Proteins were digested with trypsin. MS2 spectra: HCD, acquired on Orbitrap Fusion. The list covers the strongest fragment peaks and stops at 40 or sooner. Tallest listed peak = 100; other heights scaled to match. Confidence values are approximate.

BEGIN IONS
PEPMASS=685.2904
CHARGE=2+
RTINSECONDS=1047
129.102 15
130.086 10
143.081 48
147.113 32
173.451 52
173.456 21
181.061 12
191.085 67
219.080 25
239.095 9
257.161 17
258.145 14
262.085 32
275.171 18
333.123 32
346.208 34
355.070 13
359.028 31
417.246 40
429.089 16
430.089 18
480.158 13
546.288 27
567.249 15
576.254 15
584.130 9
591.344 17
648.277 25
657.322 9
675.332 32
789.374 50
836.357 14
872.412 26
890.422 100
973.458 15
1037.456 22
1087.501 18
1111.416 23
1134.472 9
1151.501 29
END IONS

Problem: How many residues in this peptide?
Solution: Residue count: 12.

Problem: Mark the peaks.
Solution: y1 (147.113) | y2 (275.171) | y3 (346.208) | y4 (417.246) | y5 (546.288) | y6 (675.332) | y7 (789.374) | y8 (890.422) | y9 (1037.456) | y10 (1151.501) | y10 2+ (576.254) | b2 (219.080) | b3 (333.123) | b4 (480.158) | y1-H2O (129.102) | y1-NH3 (130.086) | y2-H2O (257.161) | y2-NH3 (258.145) | y6-H2O (657.322) | y8-H2O (872.412) | y9-CH4SO (973.458) | y10-CH4SO (1087.501) | y10-NH3 (1134.472) | y10-H2O 2+ (567.249) | a2 (191.085) | AA internal (143.081) | NM(ox) internal (262.085)

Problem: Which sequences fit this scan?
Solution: SMNM(ox)TNEEAAQK
Conf.: confident